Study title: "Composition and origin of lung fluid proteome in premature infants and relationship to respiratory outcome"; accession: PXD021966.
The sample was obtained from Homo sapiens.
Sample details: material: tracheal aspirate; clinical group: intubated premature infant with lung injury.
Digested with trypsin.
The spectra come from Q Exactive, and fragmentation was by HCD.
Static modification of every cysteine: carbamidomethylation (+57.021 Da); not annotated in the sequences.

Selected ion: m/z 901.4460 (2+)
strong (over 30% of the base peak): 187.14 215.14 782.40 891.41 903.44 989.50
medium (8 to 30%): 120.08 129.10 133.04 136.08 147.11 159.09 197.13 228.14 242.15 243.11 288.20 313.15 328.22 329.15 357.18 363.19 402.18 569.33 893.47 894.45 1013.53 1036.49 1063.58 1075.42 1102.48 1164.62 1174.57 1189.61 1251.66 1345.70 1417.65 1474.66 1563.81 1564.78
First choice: TLLGPAFAECHALVDST (0.75)
Marked peaks: y10 1102.48; y13 1417.65; y14 1474.66; b2 215.14; b3 328.22; b2-H2O 197.13; a2 187.14; immonium F 120.08; immonium C(cam) 133.04